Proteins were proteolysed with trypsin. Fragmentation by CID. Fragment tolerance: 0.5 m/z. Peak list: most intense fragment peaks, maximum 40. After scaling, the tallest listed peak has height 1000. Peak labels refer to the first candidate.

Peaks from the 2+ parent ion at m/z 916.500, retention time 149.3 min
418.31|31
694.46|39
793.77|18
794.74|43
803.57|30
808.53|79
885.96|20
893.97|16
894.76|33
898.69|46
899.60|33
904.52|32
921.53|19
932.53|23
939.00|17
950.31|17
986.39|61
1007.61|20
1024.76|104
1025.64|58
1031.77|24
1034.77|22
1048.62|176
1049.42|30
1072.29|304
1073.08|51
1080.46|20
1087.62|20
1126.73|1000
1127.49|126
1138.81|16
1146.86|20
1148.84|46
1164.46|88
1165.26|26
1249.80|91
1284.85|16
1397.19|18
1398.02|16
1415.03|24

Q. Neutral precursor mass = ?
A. 1830.985 Da = 2 × (m/z − 1.00728).

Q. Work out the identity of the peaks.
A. y3 at 418.31; y5 at 694.46; y6 at 808.53; y8 at 1034.77; y9 at 1148.84; y10 at 1249.80; y13²⁺ at 803.57; b9 at 1024.76; b10 at 1138.81; b12 at 1415.03; y7-NH3 at 904.52; b8-NH3 at 894.76; b9-NH3 at 1007.61; b11-NH3 at 1284.85; b9 M+1 at 1025.64

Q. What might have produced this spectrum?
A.
- LLQDITNLLNYIENR	0.99

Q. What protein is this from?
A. Nuclease SbcCD subunit C (sbcC, A6QGP8), residues 309 to 323.

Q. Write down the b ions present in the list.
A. b9, b10 and b12.

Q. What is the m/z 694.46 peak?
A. m/z 694.46 is identified as y5, representing the last 5 residues (YIENR), charge 1+.

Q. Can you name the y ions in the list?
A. y3, y5, y6, y8, y9, y10 and y13.